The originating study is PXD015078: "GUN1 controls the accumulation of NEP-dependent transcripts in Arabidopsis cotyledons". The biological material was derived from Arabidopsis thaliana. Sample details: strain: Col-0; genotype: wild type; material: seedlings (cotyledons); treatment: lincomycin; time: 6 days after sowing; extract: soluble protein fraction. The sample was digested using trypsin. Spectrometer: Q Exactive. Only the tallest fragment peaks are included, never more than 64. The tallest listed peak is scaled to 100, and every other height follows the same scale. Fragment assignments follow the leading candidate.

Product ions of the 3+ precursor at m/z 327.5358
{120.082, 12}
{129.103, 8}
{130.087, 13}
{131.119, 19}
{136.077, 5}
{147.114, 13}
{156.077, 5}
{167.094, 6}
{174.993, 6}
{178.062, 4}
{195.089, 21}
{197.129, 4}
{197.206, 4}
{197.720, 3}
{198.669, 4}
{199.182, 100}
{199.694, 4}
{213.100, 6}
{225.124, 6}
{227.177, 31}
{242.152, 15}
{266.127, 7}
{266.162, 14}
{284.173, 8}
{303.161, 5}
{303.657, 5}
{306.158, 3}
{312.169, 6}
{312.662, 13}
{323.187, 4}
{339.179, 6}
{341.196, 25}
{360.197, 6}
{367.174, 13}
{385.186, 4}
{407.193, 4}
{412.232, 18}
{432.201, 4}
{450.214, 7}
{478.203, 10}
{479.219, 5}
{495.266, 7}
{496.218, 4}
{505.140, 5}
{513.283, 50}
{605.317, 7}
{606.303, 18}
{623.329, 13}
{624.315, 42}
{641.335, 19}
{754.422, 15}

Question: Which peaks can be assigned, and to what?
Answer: 147.114 [y1 +K], 284.173 [y2 +H], 341.196 [y3 +G], 412.232 [y4 +A], 513.283 [y5 +T], 641.335 [y6 +Q], 754.422 [y7 +L], 227.177 [b2 +LI], 129.103 [y1-18], 130.087 [y1-17], 266.162 [y2-18], 323.187 [y3-18], 495.266 [y5-18], 623.329 [y6-18], 624.315 [y6-17], 312.169 [y6-18^2], 312.662 [y6-17^2], 199.182 [a2], 167.094 [int GH-28], 195.089 [int GH], 242.152 [int LQ], 266.127 [int AGH], 367.174 [int TAGH]

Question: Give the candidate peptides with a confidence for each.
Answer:
#1 LILQTAGHK | 0.99